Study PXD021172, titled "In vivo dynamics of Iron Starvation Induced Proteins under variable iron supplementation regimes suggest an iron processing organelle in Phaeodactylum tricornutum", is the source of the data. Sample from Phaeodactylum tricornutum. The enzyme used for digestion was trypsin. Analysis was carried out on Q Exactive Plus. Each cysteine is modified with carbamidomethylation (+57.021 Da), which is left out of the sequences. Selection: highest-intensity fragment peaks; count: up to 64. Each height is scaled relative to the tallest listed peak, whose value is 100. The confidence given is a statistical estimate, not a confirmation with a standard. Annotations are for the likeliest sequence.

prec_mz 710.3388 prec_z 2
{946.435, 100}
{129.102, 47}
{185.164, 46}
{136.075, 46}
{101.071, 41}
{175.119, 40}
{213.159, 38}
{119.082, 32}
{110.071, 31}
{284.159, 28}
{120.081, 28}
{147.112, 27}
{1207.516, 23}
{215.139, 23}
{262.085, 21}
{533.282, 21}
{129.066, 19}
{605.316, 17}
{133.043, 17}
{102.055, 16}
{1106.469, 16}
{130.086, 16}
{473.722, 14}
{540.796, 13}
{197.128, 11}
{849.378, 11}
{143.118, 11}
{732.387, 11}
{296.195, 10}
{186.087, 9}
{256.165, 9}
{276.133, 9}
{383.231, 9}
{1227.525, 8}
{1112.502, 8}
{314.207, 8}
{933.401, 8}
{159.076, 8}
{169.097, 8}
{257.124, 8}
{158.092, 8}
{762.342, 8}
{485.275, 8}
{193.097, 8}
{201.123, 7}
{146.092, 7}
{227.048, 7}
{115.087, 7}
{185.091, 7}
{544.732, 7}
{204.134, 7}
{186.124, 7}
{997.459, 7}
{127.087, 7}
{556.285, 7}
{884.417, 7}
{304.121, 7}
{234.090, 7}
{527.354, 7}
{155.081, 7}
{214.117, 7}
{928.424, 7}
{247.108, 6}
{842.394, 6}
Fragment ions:
y8	946.435
a2	185.164
y1	175.119
b2	213.159
y10	1207.516
y4	533.282
immonium C(cam)	133.043
y9	1106.469
y8²⁺	473.722
y7	849.378
b3-H2O	296.195
b3	314.207
y1-NH3	158.092
y9-H2O²⁺	544.732
y8-H2O	928.424
Proposed peptide: VLTCPSNDTWAR, firm, 99%
Protein match: Agmatine deiminase (PTTT1_LOCUS9560, A0A8J9SGK6)
Location: 82-93
Neutral mass: 1418.663 Da
Order taken from the database: V1-L2, S6-D8, T9-A11